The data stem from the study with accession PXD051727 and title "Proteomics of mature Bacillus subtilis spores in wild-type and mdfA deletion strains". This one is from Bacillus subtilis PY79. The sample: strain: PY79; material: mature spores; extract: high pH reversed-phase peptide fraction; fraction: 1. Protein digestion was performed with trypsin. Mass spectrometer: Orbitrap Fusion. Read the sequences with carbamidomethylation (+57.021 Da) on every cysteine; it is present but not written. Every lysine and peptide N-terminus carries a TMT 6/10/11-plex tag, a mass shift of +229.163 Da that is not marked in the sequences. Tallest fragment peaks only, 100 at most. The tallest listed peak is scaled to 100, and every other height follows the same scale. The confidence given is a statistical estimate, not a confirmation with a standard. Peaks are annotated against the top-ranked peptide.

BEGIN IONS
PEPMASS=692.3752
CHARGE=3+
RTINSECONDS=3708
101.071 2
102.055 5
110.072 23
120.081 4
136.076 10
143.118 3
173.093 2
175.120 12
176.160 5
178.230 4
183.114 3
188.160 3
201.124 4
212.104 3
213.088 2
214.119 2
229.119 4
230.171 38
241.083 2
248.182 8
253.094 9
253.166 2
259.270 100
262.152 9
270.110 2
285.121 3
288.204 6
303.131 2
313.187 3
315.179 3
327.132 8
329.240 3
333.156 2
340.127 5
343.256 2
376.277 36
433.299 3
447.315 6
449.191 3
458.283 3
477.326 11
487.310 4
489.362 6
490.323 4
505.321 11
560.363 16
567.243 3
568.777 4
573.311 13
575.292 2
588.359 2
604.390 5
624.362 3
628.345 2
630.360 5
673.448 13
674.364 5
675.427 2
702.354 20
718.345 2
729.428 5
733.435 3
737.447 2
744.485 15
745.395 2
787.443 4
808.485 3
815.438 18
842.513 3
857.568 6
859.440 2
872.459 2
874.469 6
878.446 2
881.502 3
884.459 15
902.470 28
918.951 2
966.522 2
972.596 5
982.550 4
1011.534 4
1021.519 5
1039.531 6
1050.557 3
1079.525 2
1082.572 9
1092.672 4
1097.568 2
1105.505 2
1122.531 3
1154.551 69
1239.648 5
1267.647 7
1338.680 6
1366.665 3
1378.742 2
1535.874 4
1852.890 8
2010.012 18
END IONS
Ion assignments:
376.277  y1
477.326  y2
624.362  y3
737.447  y4
808.485  y5
329.240  b1
458.283  b2
573.311  b3
702.354  b4
815.438  b5
902.470  b6
1039.531  b7
1154.551  b8
1267.647  b9
1338.680  b10
560.363  y3-CH4SO
673.448  y4-CH4SO
744.485  y5-CH4SO
857.568  y6-CH4SO
972.596  y7-CH4SO
884.459  b6-H2O
1021.519  b7-H2O
568.777  b8-H2O^2
787.443  a5
1011.534  a7
1239.648  a9
340.127  int(SHD)
102.055  imm E
110.072  imm H
230.171  whole tag
Candidates, best first:
* VEN[Deamidated]ELSHDIAIM[Oxidation]TK (0.99)
PTMs: deamidation on N3 and oxidation on M12; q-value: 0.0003; Organism: Bacillus subtilis; Precursor neutral mass: 2074.104 Da